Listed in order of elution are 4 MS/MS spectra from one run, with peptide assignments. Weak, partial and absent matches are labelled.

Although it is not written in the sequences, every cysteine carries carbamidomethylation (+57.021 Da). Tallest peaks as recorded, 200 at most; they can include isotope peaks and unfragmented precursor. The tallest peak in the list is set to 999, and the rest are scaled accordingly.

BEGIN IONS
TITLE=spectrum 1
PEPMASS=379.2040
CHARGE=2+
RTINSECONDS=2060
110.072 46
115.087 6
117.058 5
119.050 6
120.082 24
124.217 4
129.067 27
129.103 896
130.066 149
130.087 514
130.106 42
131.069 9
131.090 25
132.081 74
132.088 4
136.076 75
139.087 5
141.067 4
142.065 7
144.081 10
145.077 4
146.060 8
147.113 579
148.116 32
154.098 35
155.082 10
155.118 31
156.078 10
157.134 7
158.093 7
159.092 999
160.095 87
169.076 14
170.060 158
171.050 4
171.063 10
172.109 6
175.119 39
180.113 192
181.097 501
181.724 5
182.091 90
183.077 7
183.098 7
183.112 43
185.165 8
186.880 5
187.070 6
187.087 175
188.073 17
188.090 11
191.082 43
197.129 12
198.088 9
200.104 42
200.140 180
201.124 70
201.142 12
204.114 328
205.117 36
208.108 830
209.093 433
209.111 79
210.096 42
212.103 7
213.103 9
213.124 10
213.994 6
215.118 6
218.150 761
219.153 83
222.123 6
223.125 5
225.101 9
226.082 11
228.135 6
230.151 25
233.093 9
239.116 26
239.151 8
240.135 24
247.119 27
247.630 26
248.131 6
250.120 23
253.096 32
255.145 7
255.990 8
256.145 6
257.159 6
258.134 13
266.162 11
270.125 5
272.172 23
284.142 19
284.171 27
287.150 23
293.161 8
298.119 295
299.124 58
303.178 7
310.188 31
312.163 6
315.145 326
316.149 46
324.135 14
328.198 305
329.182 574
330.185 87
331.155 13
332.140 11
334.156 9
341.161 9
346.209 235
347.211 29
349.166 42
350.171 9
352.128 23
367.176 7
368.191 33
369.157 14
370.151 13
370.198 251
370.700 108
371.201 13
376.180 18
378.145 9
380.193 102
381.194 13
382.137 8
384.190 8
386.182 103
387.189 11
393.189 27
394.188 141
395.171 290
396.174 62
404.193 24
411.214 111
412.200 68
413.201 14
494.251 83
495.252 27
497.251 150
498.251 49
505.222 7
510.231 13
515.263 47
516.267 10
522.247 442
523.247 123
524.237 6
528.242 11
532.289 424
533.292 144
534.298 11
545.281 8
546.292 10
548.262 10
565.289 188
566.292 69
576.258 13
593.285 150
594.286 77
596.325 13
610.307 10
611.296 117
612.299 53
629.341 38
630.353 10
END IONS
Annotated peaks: 129.103: y1-H2O; 130.087: y1-NH3; 130.106: y1-H2O M+1; 131.090: y1-NH3 M+1; 147.113: y1; 148.116: y1 M+1; 159.092: imm. W; 160.095: imm. W M+1; 172.109: internal QA-CO; 200.104: internal QA; 200.140: y2-H2O; 201.124: y2-NH3; 201.142: y2-H2O M+1; 208.108: b2-H2O; 209.093: b2-NH3; 209.111: b2-H2O M+1; 210.096: b2-NH3 M+1; 218.150: y2; 219.153: y2 M+1; 256.145: internal PW-CO; 258.134: y4-NH3++; 284.142: internal PW; 287.150: internal WQ-CO; 315.145: internal WQ; 316.149: internal WQ M+1; 328.198: y3-H2O; 329.182: y3-NH3; 330.185: y3-NH3 M+1; 346.209: y3; 347.211: y3 M+1; 370.198: precursor-H2O++; 370.700: precursor-H2O++ M+1; 371.201: precursor-H2O++ M+2; 386.182: internal WQA; 387.189: internal WQA M+1; 394.188: b3-H2O; 395.171: b3-NH3; 396.174: b3-NH3 M+1; 412.200: b3; 413.201: b3 M+1; 515.263: y4-NH3; 516.267: y4-NH3 M+1; 522.247: b4-H2O; 523.247: b4-H2O M+1; 532.289: y4; 533.292: y4 M+1; 534.298: y4 M+2; 593.285: b5-H2O; 594.286: b5-H2O M+1; 611.296: b5; 612.299: b5 M+1; 629.341: y5
Peptide matches: {"QPWQAK": "99%"}
Matched intensity: 70%
Species: Homo sapiens

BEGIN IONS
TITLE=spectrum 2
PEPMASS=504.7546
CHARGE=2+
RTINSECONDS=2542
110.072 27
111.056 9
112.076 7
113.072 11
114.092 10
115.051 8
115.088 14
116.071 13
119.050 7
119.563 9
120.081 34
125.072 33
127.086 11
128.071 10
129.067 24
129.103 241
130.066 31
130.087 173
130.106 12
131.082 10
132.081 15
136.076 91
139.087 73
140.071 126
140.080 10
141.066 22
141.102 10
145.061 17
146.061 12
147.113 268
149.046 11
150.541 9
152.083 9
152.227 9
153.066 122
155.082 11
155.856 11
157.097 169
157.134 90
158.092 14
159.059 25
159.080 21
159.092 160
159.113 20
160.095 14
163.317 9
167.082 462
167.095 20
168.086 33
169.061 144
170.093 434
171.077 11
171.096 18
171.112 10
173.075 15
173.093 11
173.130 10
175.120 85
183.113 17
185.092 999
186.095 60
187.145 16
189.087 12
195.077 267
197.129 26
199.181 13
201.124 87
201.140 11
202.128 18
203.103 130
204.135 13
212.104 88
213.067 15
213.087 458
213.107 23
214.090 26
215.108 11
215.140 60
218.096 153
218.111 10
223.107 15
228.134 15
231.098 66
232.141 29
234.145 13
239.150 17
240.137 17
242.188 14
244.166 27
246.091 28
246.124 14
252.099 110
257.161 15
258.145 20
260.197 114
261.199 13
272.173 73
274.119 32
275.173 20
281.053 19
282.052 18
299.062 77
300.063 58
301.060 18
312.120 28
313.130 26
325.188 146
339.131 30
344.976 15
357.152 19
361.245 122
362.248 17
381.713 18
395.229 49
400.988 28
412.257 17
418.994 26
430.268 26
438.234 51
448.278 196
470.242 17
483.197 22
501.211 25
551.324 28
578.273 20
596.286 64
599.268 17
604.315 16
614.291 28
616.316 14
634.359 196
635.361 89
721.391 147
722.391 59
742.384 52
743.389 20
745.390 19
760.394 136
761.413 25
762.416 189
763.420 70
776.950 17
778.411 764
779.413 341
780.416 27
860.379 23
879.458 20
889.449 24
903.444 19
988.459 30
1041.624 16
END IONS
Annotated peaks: 129.103: y1-H2O; 130.087: y1-NH3; 130.106: y1-H2O M+1; 147.113: y1; 159.092: imm. W; 160.095: imm. W M+1; 203.103: a2; 213.087: b2-H2O; 214.090: b2-H2O M+1; 231.098: b2; 242.188: y2-H2O; 260.197: y2; 261.199: y2 M+1; 361.245: y3; 362.248: y3 M+1; 430.268: y4-H2O; 448.278: y4; 634.359: y5; 635.361: y5 M+1; 721.391: y6; 722.391: y6 M+1; 760.394: y7-H2O; 778.411: y7; 779.413: y7 M+1; 780.416: y7 M+2; 879.458: y8
Peptide matches: {"[Acetyl]-STGSWSTLK": "99%"}
Matched intensity: 38%
Species: Homo sapiens

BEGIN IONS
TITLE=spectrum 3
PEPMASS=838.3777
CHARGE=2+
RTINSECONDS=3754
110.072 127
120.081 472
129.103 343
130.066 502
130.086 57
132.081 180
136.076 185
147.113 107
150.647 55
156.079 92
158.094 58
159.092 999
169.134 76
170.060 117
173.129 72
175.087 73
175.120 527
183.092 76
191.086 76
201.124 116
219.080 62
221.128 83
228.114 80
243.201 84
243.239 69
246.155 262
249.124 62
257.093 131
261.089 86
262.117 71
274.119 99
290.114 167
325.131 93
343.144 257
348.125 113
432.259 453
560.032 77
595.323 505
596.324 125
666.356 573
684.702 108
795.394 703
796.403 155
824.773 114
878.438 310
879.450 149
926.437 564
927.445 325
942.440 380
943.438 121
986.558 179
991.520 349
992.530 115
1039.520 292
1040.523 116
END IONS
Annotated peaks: 136.076: imm. Y; 158.094: y1-NH3; 159.092: imm. W; 175.120: y1; 246.155: y2; 261.089: internal ME; 274.119: b2; 343.144: b3-H2O; 432.259: y4; 595.323: y5; 596.324: y5 M+1; 666.356: y6; 795.394: y7; 796.403: y7 M+1; 926.437: y8; 927.445: y8 M+1; 1039.520: y9; 1040.523: y9 M+1
Peptide matches: {"WSSM[Oxidation]EIMEAYSVAR": "99%"}
Matched intensity: 54%
Species: Homo sapiens

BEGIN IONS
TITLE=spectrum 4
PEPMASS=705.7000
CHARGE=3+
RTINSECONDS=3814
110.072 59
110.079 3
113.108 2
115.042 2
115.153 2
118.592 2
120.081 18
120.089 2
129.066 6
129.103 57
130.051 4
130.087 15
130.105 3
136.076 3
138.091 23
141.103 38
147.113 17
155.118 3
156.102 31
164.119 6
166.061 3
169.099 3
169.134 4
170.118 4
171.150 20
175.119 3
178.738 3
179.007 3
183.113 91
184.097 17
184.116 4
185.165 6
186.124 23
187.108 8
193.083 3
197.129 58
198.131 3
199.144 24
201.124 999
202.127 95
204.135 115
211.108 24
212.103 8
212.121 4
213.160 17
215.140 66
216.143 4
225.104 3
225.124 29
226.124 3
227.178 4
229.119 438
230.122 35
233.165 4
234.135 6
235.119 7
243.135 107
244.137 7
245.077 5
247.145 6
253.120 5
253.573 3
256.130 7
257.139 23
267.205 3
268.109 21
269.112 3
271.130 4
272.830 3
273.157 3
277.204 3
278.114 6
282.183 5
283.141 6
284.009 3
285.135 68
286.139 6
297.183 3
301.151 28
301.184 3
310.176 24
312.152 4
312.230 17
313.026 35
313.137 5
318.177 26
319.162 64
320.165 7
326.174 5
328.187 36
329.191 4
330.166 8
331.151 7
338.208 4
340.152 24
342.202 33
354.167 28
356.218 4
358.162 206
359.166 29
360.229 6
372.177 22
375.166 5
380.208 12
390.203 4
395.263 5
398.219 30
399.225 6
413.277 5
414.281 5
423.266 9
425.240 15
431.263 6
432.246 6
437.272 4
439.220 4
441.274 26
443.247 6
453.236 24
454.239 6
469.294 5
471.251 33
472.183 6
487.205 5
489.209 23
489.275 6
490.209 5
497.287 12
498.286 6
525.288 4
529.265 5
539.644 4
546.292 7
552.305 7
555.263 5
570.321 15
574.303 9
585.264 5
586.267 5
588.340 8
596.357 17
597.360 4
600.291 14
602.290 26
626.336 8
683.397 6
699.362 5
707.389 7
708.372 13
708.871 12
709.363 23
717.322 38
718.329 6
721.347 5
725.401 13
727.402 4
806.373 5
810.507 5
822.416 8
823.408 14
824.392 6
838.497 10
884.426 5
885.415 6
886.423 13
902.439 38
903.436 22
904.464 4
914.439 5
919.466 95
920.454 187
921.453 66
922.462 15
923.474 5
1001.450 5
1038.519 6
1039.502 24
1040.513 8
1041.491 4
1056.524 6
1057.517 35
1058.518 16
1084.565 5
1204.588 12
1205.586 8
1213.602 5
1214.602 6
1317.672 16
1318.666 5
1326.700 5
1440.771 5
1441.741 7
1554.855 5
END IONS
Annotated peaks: 110.072: imm. H; 120.081: imm. F; 129.103: y1-H2O; 130.087: y1-NH3; 130.105: y1-H2O M+1; 136.076: imm. Y; 147.113: y1; 171.150: internal VV-CO; 185.165: internal VL-CO; 186.124: y2-H2O; 187.108: y2-NH3; 199.144: internal VV; 201.124: a2; 202.127: a2 M+1; 204.135: y2; 211.108: b2-H2O; 212.103: internal PN; 213.160: internal VL; 215.140: internal LE-CO; 216.143: internal LE-CO M+1; 225.124: internal LE-H2O; 226.124: internal LE-H2O M+1; 229.119: b2; 230.122: b2 M+1; 235.119: internal HP; 243.135: internal LE; 244.137: internal LE M+1; 257.139: internal FH-CO; 278.114: internal NY; 285.135: internal FH; 286.139: internal FH M+1; 301.151: y3-H2O; 310.176: internal EVV-H2O; 312.230: internal VVL; 319.162: y3; 320.165: y3 M+1; 328.187: internal EVV; 329.191: internal EVV M+1; 330.166: a3; 338.208: internal LEI-H2O; 340.152: b3-H2O; 342.202: internal IEV; 354.167: internal EIE-H2O; 356.218: internal LEI; 358.162: b3; 359.166: b3 M+1; 360.229: internal VLF; 372.177: internal EIE; 375.166: internal PNY; 398.219: internal LFH; 399.225: internal LFH M+1; 432.246: y4; 441.274: internal IEVV; 453.236: b4-H2O; 454.239: b4-H2O M+1; 471.251: b4; 529.265: y9++; 546.292: y5; 600.291: b5; 699.362: b6; 709.363: y6; 717.322: internal PNYNIN[Deamidated]; 718.329: internal PNYNIN[Deamidated] M+1; 806.373: y7-NH3; 823.408: y7; 920.454: y8; 921.453: y8 M+1; 922.462: y8 M+2; 1057.517: y9; 1058.518: y9 M+1; 1204.588: y10; 1205.586: y10 M+1; 1317.672: y11; 1318.666: y11 M+1
Peptide matches: {"DLEIEVVLFHPNYNIN[Deamidated]GK": "70%", "DLEIEVVLFHPN[Deamidated]YNINGK": "20%"}
Species: Homo sapiens

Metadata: Species sampled: Homo sapiens. The protease here was trypsin. Peptide fragmentation: HCD.